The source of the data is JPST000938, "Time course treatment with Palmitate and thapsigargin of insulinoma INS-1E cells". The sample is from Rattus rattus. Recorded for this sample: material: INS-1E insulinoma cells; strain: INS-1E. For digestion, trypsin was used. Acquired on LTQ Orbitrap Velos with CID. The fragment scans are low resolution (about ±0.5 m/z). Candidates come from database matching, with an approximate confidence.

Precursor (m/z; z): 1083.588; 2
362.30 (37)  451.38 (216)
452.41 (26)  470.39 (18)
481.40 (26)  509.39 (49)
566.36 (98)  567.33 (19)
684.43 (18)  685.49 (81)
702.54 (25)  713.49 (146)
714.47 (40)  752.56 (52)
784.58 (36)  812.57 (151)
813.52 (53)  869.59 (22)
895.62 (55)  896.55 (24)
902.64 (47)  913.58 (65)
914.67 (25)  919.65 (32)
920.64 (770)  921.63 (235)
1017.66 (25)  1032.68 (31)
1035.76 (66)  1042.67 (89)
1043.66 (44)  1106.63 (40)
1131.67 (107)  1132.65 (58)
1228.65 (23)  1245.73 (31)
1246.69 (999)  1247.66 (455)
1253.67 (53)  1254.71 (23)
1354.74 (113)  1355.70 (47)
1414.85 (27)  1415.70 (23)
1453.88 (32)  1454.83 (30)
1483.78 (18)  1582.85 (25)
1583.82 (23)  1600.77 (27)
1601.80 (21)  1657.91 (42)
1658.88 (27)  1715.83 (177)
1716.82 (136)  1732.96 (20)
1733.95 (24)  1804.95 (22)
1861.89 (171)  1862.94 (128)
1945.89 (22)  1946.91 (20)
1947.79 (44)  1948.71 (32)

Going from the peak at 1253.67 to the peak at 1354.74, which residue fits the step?
The gap comes to 101.07. The residue that fits is threonine (T), residue mass 101.05.

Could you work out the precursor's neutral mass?
2165.161 Da; that is (m/z − 1.00728) times 2.

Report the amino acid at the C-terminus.
It is lysine (K).

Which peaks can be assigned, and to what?
y1 +K(itraq8) at 451.38 | y4 +SVD at 752.56 | y6 +PA at 920.64 | y7 +D at 1035.76 | y8 +A at 1106.63 | y9 +F at 1253.67 | y10 +T at 1354.74 | y11 +V at 1453.88 | y13 +GF at 1657.91 | y14 +F at 1804.95 | b1 +(itraq8)-G at 362.30 | b2 +F at 509.39 | b4 +GF at 713.49 | b5 +V at 812.57 | b6 +T at 913.58 | b8 +FA at 1131.67 | b9 +D at 1246.69 | b11 +PA at 1414.85 | b14 +SVD at 1715.83 | y6-H2O at 902.64 | y7-H2O at 1017.66 | b6-H2O at 895.62 | b7-H2O at 1042.67 | b9-H2O at 1228.65 | b12-H2O at 1483.78 | a2 at 481.40 | a4 at 685.49 | a5 at 784.58 | a7 at 1032.68 | y2 or b3 at 566.36 | y1 M+1 at 452.41 | b4 M+1 at 714.47 | b5 M+1 at 813.52 | b6 M+1 at 914.67 | y6 M+1 at 921.63 | b7-H2O M+1 at 1043.66 | b8 M+1 at 1132.65 | b9 M+1 at 1247.66 | y9 M+1 at 1254.71 | y10 M+1 at 1355.70 | b11 M+1 at 1415.70 | y11 M+1 at 1454.83 | y13 M+1 at 1658.88 | b14 M+1 at 1716.82

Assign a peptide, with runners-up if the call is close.
(itraq8)-GFGFVTFADPASVDK(itraq8), very high

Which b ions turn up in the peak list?
b1, b2, b4, b5, b6, b8, b9, b11 and b14.